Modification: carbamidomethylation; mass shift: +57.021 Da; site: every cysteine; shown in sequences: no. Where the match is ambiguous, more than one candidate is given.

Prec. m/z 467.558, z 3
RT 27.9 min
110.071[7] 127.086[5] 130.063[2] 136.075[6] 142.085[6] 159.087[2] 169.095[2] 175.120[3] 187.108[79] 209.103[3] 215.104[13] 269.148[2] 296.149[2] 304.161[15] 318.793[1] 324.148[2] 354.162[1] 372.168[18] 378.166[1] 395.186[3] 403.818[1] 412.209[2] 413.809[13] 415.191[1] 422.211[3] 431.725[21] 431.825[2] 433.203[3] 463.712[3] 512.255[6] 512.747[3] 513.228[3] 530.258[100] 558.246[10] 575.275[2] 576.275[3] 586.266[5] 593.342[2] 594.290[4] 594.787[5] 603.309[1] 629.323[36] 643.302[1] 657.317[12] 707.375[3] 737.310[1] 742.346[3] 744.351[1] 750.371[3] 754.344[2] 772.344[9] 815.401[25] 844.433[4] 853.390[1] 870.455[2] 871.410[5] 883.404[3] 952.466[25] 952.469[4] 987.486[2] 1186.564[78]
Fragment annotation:
175.120 → y1 +R
304.161 → y2 +E
433.203 → y3 +E
530.258 → y4 +P
629.323 → y5 +V
815.401 → y6 +W
952.466 → y7 +H
512.255 → y8++ +A
1186.564 → y9 +Y
215.104 → b2 +DV
378.166 → b3 +Y
586.266 → b5 +AH
772.344 → b6 +W
871.410 → b7 +V
415.191 → y3-H2O
513.228 → y4-NH3
853.390 → b7-H2O
187.108 → a2
744.351 → a6
209.103 → internal-AH
296.149 → internal-HW-CO
324.148 → internal-HW
372.168 → internal-YAH
395.186 → internal-AHW
558.246 → internal-YAHW
110.071 → immonium H
136.075 → immonium Y
Possible peptides: {"DVYAHWVPEER": 0.99}
Modifications: none
Chemical formula: C64H89N17O19
Intensity explained: 79%
Bonds covered: 9 of 10
Observed mass: 1399.652 Da
Residues the ladder does not order: D1-V2

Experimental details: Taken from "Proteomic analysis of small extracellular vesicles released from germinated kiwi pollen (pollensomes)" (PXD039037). Species: Actinidia chinensis. Experimental condition: material: extracellular vesicles from pollen; treatment: germinated pollen; medium: germination medium (10% sucrose, boric acid, calcium nitrate). Digestion of the proteins employed trypsin. The data come from TripleTOF 6600.